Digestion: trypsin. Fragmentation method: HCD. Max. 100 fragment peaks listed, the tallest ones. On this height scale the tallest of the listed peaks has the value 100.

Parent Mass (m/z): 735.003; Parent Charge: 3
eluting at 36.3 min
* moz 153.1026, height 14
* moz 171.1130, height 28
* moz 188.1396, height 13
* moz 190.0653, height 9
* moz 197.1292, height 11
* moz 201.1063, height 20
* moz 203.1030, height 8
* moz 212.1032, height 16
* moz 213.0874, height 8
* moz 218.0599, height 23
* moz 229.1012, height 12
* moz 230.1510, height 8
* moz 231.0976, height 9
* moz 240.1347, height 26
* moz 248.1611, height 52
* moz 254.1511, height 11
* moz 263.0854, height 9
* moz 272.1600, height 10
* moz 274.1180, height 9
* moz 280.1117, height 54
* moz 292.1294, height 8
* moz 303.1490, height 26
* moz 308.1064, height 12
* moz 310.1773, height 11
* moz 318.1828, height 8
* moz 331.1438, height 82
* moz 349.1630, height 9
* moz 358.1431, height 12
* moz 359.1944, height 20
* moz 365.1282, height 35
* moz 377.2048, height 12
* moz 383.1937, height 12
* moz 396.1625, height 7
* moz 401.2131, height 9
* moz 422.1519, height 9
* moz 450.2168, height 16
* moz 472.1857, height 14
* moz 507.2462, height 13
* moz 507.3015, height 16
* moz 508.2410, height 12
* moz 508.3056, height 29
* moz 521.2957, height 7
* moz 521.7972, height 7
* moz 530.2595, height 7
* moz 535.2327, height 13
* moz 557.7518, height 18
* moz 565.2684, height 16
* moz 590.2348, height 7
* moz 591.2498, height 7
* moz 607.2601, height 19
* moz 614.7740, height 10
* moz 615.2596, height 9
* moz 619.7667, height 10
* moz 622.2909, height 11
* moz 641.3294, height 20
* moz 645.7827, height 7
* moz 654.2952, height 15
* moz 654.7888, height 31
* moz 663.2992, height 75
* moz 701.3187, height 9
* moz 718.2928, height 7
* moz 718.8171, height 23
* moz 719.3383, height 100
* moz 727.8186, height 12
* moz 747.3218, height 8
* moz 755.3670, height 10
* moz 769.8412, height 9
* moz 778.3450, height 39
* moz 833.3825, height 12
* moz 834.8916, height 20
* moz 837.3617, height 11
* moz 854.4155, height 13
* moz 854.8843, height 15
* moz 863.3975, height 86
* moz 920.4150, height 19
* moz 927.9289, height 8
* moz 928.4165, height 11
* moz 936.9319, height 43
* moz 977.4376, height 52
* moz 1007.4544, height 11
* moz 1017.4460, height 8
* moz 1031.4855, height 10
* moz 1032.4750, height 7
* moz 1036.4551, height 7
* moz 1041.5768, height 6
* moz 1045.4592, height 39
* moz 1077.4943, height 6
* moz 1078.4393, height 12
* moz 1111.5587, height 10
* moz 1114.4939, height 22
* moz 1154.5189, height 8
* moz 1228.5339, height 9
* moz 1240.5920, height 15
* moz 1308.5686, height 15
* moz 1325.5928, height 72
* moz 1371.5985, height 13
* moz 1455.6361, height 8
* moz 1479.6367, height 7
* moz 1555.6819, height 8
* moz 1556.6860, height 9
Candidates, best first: {"IGC(cam)FGLTEPNHGSNPGGMETK": "99%"}
Mods: carbamidomethylation on C3
Molecular formula: C92H143N27O32S2
Bonds covered: 19 of 20
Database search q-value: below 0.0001
Precursor neutral mass: 2201.987 Da
Order not fixed by the main ion series: T20-K21
Identified fragments: 719.3383 (y7), 863.3975 (y17²⁺), 331.1438 (b3), 663.2992 (y13²⁺), 1325.5928 (y13), 280.1117 (int(C(cam)F-CO)), 977.4376 (y10), 248.1611 (y2), 936.9319 (y18²⁺), 778.3450 (y15²⁺), 1045.4592 (y20²⁺), 365.1282 (int(GC(cam)F)), 654.7888 (y13-NH3²⁺), 171.1130 (b2), 303.1490 (a3), 218.0599 (int(GC(cam))), 718.8171 (y14-H2O²⁺), 1114.4939 (y11), 834.8916 (y16²⁺), 359.1944 (y3-H2O), 920.4150 (y9), 607.2601 (int(PNHGSN)), 557.7518 (y11²⁺), 565.2684 (y5), 212.1032 (int(PN)), 654.2952 (y13-H2O²⁺), 1308.5686 (y13-NH3), 854.8843 (y17-NH3²⁺), 472.1857 (int(PGGME)), 153.1026 (b2-H2O), 535.2327 (b5), 377.2048 (y3), 727.8186 (y14²⁺), 833.3825 (y8), 508.2410 (y4), 308.1064 (int(C(cam)F)), 254.1511 (int(GLT-H2O)), 622.2909 (y6), 928.4165 (y18-NH3²⁺), 272.1600 (int(GLT)), 614.7740 (y12²⁺), 231.0976 (int(TE)), 1556.6860 (y15 isotope), 1228.5339 (y12), 349.1630 (int(PNH)), 422.1519 (int(GC(cam)FG)), 190.0653 (int(GC(cam)-CO)), 1555.6819 (y15), 927.9289 (y18-H2O²⁺), 230.1510 (y2-H2O), 213.0874 (int(TE-H2O)), 203.1030 (int(TE-CO)), 318.1828 (int(FGL)), 396.1625 (int(NHGS)), 1036.4551 (y20-H2O²⁺)